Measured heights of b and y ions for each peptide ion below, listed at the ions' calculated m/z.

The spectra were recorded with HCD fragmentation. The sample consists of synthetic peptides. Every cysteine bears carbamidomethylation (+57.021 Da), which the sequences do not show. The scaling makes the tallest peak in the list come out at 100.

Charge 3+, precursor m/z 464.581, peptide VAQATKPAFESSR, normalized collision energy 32
- [171.113, 24.00] (b(2))
- [175.119, 4.00] (y(1))
- [262.151, 3.00] (y(2))
- [299.171, 6.00] (b(3))
- [313.151, 1.00] (y(5)^2)
- [349.183, 18.01] (y(3))
- [397.196, 15.00] (y(7)^2)
- [461.243, 13.00] (y(8)^2)
- [478.226, 14.00] (y(4))
- [511.767, 4.00] (y(9)^2)
- [547.285, 16.00] (y(10)^2)
- [611.315, 10.00] (y(11)^2)
- [625.294, 11.00] (y(5))
- [646.833, 18.99] (y(12)^2)
- [696.331, 8.00] (y(6))
- [793.384, 100.00] (y(7))
- [921.479, 6.00] (y(8))
- [1022.527, 7.00] (y(9))
- [1093.564, 4.00] (y(10))

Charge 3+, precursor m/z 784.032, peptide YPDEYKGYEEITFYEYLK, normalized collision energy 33
- [147.113, 37.99] (y(1))
- [260.197, 27.00] (y(2))
- [261.123, 16.00] (b(2))
- [376.150, 3.00] (b(3))
- [423.260, 37.01] (y(3))
- [505.193, 30.00] (b(4))
- [552.303, 25.00] (y(4))
- [637.764, 13.00] (b(10)^2)
- [668.256, 4.00] (b(5))
- [715.366, 56.01] (y(5))
- [796.351, 5.00] (b(6))
- [841.919, 12.00] (y(13)^2)
- [853.373, 11.00] (b(7))
- [862.435, 60.99] (y(6))
- [923.451, 9.00] (y(14)^2)
- [963.482, 100.00] (y(7))
- [987.972, 4.00] (y(15)^2)
- [1045.486, 18.01] (y(16)^2)
- [1076.566, 24.00] (y(8))
- [1094.012, 15.00] (y(17)^2)
- [1145.479, 4.00] (b(9))
- [1205.609, 16.00] (y(9))
- [1274.521, 18.99] (b(10))
- [1334.651, 9.00] (y(10))
- [1387.605, 4.00] (b(11))
- [1554.736, 12.00] (y(12))

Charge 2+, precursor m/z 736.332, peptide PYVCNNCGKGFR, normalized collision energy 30
- [175.119, 8.70] (y(1))
- [261.123, 69.58] (b(2))
- [360.192, 26.10] (b(3))
- [379.209, 13.05] (y(3))
- [520.222, 8.70] (b(4))
- [556.740, 26.10] (y(9)^2)
- [606.274, 39.14] (y(10)^2)
- [634.265, 4.35] (b(5))
- [687.806, 34.79] (y(11)^2)
- [724.356, 8.70] (y(6))
- [838.399, 26.10] (y(7))
- [952.442, 26.10] (y(8))
- [1112.472, 100.00] (y(9))
- [1211.541, 56.54] (y(10))
- [1374.604, 8.70] (y(11))

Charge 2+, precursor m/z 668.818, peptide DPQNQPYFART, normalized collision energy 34
- [213.087, 9.00] (b(2))
- [276.167, 6.00] (y(2))
- [341.146, 11.00] (b(3))
- [347.204, 12.00] (y(3))
- [377.698, 4.00] (y(6)^2)
- [455.188, 18.01] (b(4))
- [494.272, 13.00] (y(4))
- [583.247, 9.00] (b(5))
- [611.304, 5.00] (y(10)^2)
- [657.336, 9.00] (y(5))
- [754.388, 100.00] (y(6))
- [882.447, 17.00] (y(7))
- [990.432, 1.00] (b(8))
- [996.490, 26.00] (y(8))
- [1124.548, 7.00] (y(9))

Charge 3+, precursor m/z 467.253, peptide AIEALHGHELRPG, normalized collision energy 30
- [173.092, 10.00] (y(2))
- [185.128, 20.00] (b(2))
- [314.171, 4.00] (b(3))
- [329.193, 5.00] (y(3))
- [354.693, 2.00] (y(6)^2)
- [383.204, 5.00] (y(7)^2)
- [385.208, 1.00] (b(4))
- [442.277, 13.00] (y(4))
- [451.733, 52.00] (y(8)^2)
- [508.275, 17.00] (y(9)^2)
- [543.794, 31.01] (y(10)^2)
- [571.320, 9.00] (y(5))
- [608.315, 100.00] (y(11)^2)
- [664.857, 8.00] (y(12)^2)
- [692.373, 5.00] (b(7))
- [708.379, 11.00] (y(6))
- [765.400, 31.01] (y(7))
- [902.459, 7.00] (y(8))

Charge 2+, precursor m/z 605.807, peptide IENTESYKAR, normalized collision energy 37
- [175.119, 25.00] (y(1))
- [243.134, 42.99] (b(2))
- [246.156, 18.01] (y(2))
- [312.677, 2.00] (y(5)^2)
- [357.177, 6.00] (b(3))
- [374.251, 12.00] (y(3))
- [377.198, 2.00] (y(6)^2)
- [427.722, 10.00] (y(7)^2)
- [458.225, 3.00] (b(4))
- [484.743, 14.00] (y(8)^2)
- [537.314, 21.00] (y(4))
- [549.265, 12.00] (y(9)^2)
- [624.346, 71.00] (y(5))
- [753.389, 56.01] (y(6))
- [854.437, 48.00] (y(7))
- [968.480, 100.00] (y(8))
- [1097.522, 38.99] (y(9))

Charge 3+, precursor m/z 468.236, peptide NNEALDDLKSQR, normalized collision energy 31
- [175.119, 10.00] (y(1))
- [229.093, 20.00] (b(2))
- [259.656, 9.00] (y(4)^2)
- [303.178, 6.00] (y(2))
- [316.198, 46.00] (y(5)^2)
- [358.136, 7.00] (b(3))
- [373.711, 23.00] (y(6)^2)
- [390.210, 62.99] (y(3))
- [429.173, 2.00] (b(4))
- [431.225, 70.02] (y(7)^2)
- [487.767, 100.00] (y(8)^2)
- [518.305, 34.01] (y(4))
- [523.285, 83.01] (y(9)^2)
- [587.807, 25.00] (y(10)^2)
- [631.389, 18.01] (y(5))
- [644.828, 8.00] (y(11)^2)
- [746.416, 15.00] (y(6))
- [861.442, 28.00] (y(7))
- [974.527, 8.00] (y(8))
- [1045.564, 3.00] (y(9))